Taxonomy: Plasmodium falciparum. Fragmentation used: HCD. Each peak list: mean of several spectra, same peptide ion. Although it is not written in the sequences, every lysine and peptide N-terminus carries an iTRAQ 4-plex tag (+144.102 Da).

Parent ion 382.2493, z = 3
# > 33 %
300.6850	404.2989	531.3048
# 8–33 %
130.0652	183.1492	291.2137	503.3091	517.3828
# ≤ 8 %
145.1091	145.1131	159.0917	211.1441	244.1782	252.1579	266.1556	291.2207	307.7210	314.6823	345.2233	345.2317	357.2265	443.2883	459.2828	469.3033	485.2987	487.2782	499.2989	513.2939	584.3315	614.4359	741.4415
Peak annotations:
291.2137 → y1
404.2989 → y2
517.3828 → y3
614.4359 → y4
307.7210 → y4^2
244.1782 → b1
345.2233 → b2
531.3048 → b3
741.4415 → b5
513.2939 → b3-H2O
503.3091 → a3
183.1492 → int(PI-CO)
211.1441 → int(PI)
159.0917 → immonium W
145.1091 → tag ion
Candidate peptides:
1) VTWPILK | confident
Modifications: only the fixed ones
Molecular formula: C51[13C]6H93N11[15N]2O11
Share of listed intensity explained: 68%
Bonds covered: 6 of 6
Order taken from the database: none